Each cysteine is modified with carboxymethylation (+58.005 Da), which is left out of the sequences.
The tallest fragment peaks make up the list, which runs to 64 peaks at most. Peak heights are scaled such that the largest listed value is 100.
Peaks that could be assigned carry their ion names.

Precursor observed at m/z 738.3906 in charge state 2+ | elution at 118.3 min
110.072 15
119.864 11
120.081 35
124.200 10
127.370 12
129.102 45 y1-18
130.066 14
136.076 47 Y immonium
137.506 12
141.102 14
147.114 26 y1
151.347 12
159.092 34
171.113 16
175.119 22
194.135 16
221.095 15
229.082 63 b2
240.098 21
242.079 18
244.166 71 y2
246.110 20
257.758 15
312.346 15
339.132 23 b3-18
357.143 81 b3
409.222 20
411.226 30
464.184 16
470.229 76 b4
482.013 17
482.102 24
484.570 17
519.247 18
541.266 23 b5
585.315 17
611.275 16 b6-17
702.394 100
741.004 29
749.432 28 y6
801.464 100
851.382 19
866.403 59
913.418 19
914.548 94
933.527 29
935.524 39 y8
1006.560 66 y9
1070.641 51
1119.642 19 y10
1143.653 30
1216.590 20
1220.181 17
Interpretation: (+27.99)-AEQLASVQYTLPK, very likely
Mods: formylation on the N-terminus
Elemental formula: C66H106N16O22
Theoretical neutral mass: 1474.7668 Da
Mass error: -0.1 ppm
Explained intensity: 37%
Taxon: Homo sapiens
Measured neutral mass: 1474.767 Da
Order not fixed by the main ion series: A1-E2, S6-V7, Q8-L11

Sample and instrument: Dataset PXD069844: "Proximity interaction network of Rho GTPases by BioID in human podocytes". The analysed material came from Homo sapiens. Experimental condition: material: immortalized podocytes, streptavidin pulldown; treatment: BioID bait Cdc42; genotype: wild type. Cleavage enzyme: trypsin. The mass spectrometer used for acquisition was Orbitrap Fusion.